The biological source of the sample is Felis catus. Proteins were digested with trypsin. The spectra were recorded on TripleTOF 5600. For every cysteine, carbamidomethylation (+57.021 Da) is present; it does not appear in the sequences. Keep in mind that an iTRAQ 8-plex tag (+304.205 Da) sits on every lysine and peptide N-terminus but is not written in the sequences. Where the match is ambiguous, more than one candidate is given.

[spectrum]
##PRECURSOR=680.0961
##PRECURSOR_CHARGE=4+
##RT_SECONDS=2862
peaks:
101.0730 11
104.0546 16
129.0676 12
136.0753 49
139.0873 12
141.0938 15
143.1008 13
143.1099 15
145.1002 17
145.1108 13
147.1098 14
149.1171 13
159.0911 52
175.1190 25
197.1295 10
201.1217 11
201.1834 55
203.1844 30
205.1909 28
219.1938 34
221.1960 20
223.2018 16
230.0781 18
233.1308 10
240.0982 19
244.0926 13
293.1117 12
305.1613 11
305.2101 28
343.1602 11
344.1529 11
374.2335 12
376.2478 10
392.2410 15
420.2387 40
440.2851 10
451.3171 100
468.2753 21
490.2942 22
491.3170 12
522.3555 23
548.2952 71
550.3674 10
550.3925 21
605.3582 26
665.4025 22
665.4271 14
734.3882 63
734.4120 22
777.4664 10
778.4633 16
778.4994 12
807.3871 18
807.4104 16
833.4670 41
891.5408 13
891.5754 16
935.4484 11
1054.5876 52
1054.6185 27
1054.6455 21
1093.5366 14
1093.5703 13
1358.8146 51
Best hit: SVNEVMEWMNNLMNAQAK
P(correct): 0.90
Other possibilities: none
Mods: only the fixed ones; Calculated monoisotopic mass: 2716.3596 Da; Precursor mass error: -1.6 ppm; Explained intensity: 28%; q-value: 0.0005; From protein: Heat shock protein 105 kDa (HSPA4L, A0ABI7YCK3); Protein's organism: Felis catus; Neutral mass: 2716.355 Da
Explained peaks: 104.0546: M immonium, 159.0911: W immonium, 305.2101: cleaved tag, 343.1602: int(VNE), 392.2410: b_1, 451.3171: y_1, 491.3170: b_2, 522.3555: y_2, 605.3582: b_3, 734.3882: b_4, 833.4670: b_5, 1093.5366: b_7